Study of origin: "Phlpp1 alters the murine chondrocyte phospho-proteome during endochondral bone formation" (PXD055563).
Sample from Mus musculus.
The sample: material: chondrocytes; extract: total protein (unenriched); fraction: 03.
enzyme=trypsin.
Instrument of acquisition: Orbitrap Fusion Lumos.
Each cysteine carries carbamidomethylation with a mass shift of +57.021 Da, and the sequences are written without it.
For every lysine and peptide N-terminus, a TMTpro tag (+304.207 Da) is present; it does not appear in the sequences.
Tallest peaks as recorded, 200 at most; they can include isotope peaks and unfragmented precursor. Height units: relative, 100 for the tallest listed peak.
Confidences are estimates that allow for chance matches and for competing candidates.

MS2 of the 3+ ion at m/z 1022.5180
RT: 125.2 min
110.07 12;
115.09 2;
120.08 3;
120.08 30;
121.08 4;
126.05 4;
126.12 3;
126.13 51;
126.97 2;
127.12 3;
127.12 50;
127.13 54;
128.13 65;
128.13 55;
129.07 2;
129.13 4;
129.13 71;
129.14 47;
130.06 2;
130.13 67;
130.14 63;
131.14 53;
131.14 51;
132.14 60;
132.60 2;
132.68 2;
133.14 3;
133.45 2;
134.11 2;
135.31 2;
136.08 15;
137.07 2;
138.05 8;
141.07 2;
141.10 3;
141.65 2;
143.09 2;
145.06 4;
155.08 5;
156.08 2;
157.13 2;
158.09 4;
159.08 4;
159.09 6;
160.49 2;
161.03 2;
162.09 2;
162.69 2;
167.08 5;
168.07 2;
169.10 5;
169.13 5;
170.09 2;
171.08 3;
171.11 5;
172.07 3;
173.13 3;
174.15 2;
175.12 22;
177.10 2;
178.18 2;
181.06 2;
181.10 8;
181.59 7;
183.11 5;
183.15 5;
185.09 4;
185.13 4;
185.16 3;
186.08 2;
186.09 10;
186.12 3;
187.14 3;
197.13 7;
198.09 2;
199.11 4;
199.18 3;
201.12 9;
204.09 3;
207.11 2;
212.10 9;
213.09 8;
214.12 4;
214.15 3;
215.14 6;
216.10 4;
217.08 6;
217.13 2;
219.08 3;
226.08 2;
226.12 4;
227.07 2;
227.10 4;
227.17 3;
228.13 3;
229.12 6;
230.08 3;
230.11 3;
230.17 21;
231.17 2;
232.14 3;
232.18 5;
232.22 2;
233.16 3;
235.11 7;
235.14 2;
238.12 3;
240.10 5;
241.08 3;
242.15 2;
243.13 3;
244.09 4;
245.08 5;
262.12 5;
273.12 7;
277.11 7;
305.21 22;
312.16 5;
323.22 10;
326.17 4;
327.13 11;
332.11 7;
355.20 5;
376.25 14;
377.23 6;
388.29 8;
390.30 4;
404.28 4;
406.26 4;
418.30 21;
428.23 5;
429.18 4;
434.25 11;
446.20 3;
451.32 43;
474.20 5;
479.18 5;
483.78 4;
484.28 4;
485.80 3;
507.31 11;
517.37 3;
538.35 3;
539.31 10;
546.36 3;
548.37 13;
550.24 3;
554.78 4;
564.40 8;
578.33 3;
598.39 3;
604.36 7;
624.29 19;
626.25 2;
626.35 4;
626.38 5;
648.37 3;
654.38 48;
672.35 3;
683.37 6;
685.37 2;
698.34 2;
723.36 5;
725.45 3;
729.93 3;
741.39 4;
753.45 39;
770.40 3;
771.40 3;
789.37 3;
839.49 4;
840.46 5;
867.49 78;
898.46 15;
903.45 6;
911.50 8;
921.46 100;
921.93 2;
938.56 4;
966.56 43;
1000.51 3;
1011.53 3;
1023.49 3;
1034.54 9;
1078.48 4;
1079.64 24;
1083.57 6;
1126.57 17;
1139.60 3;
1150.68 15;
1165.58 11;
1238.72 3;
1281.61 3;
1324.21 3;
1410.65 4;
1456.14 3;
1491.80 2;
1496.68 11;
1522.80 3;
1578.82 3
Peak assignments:
175.12	y1
624.29	y5
723.36	y6
921.46	y8
1034.54	y9
1165.58	y10
1496.68	y13
406.26	b1
507.31	b2
654.38	b3
753.45	b4
867.49	b5
966.56	b6
1079.64	b7
1150.68	b8
158.09	y1-NH3
550.24	y4-NH3
903.45	y8-H2O
626.38	a3
725.45	a4
839.49	a5
938.56	a6
141.07	internal-AS-H2O
145.06	internal-SG
157.13	internal-IA-CO
159.08	internal-AS
171.11	internal-PT-CO
173.13	internal-TV-CO
181.10	internal-PT-H2O
183.11	internal-TV-H2O
185.13	internal-IA
186.09	internal-GQ
186.12	internal-VN-CO
198.09	internal-ASG-H2O
199.11	internal-PT
201.12	internal-TV
207.11	internal-FS-CO
214.12	internal-VN
216.10	internal-ASG
217.08	internal-SE
227.07	internal-ED-H2O
235.11	internal-FS
245.08	internal-ED
262.12	internal-FN
273.12	internal-SGQ
332.11	internal-SED
355.20	internal-PTVG
479.18	internal-FSED
120.08	F immonium
305.21	cleaved tag
126.12	tag reporter
126.13	tag reporter
127.12	tag reporter
127.12	tag reporter
127.13	tag reporter
128.13	tag reporter
128.13	tag reporter
129.13	tag reporter
129.13	tag reporter
129.14	tag reporter
130.13	tag reporter
130.14	tag reporter
131.14	tag reporter
131.14	tag reporter
132.14	tag reporter
133.14	tag reporter
121.08	F immonium+i
Peptide: TTFVNVIASGQFSEDMIPTVGFNMR
Match confidence: 99%
Runners-up: -
Mods: only the fixed ones; Theoretical neutral mass: 3064.5323 Da; Precursor error: -0.0 ppm; Intensity explained: 68%; Cleavages seen: 15 of 24; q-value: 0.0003; Source protein: ADP-ribosylation factor-like protein 8B (Arl8b, Q9CQW2); Precursor neutral mass: 3064.532 Da; Residues whose order the peaks leave open: S9-F12, S13-D15, P18-T19, G21-M24